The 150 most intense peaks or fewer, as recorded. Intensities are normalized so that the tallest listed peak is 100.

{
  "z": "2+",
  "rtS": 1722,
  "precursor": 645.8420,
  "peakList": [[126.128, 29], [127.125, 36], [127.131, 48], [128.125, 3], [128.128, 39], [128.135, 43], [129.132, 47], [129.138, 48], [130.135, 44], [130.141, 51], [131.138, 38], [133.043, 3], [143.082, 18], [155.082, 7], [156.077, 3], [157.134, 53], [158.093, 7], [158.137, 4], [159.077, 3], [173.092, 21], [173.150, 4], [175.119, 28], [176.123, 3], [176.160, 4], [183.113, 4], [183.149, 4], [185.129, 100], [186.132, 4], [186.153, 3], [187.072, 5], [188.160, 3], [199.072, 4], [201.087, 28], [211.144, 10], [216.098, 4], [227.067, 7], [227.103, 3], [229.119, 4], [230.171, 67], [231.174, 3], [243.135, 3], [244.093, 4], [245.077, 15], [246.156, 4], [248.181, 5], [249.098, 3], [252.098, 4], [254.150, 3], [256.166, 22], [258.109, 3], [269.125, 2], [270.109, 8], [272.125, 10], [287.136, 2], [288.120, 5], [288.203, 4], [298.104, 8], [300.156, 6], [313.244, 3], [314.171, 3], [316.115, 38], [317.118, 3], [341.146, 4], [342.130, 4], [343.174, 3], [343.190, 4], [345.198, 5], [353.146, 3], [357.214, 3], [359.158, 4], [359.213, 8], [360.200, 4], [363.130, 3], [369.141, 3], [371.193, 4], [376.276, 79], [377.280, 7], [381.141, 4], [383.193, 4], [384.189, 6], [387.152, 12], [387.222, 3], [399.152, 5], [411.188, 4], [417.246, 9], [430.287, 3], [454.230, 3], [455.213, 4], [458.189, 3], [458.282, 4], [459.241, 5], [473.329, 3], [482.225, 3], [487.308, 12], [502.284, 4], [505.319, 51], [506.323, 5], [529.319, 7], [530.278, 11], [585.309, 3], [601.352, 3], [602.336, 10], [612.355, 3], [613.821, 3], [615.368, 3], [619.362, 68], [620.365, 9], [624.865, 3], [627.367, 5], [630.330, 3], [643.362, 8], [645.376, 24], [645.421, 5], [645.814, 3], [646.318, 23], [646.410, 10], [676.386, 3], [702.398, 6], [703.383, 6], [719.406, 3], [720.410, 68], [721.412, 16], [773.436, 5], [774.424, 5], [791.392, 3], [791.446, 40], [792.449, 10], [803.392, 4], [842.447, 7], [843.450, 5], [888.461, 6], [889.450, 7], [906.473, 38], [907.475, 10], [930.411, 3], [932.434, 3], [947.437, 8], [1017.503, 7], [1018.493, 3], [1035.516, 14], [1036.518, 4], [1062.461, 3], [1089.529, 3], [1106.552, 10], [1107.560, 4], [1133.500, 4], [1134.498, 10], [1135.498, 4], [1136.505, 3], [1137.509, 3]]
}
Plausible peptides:
#1 LAAEDATNEK[TMT6plex]: 99%
Molecular formula: C51[13C]4H92N13[15N]O21; Theoretical neutral mass: 1289.6666 Da; Bonds covered: 8 of 9; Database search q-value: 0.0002; From protein: Neurofilament light polypeptide (Nefl, P08551)
What each peak is:
376.276: y1
505.319: y2
619.362: y3
720.410: y4
791.446: y5
906.473: y6
1035.516: y7
1106.552: y8
185.129: b2
256.166: b3
487.308: y2-18
601.352: y3-18
602.336: y3-17
702.398: y4-18
703.383: y4-17
773.436: y5-18
774.424: y5-17
387.222: y5-18^2
888.461: y6-18
889.450: y6-17
1017.503: y7-18
1018.493: y7-17
1089.529: y8-17
482.225: b5-18
157.134: a2
143.082: int. AA
155.082: int. AT-18
159.077: int. DA-28
173.092: int. AT
187.072: int. DA
201.087: int. AE
216.098: int. TN
227.067: int. ED-18
244.093: int. NE
245.077: int. ED
269.125: int. ATN-18
270.109: int. DAT-18
272.125: int. AAE
287.136: int. ATN
288.120: int. DAT
298.104: int. AED-18
316.115: int. AED
387.152: int. AAED
230.171: intact tag
126.128: reporter
127.125: reporter
127.131: reporter
128.125: reporter
128.128: reporter
128.135: reporter
129.132: reporter
129.138: reporter
130.135: reporter
130.141: reporter
131.138: reporter
158.137: a2+i
186.132: b2+i
231.174: intact tag+i
317.118: int. AED+i
377.280: y1+i
506.323: y2+i
620.365: y3+i
721.412: y4+i
792.449: y5+i
907.475: y6+i
1036.518: y7+i
1107.560: y8+i

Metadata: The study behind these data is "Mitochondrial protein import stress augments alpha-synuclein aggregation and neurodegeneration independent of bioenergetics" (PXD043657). This sample is of Mus musculus origin. Experimental condition: material: spinal cord, Triton X-100 insoluble fraction; extract: 0.5% Triton X-100 insoluble fraction. The protein sample was treated with trypsin for digestion. Instrument: Orbitrap Fusion Lumos.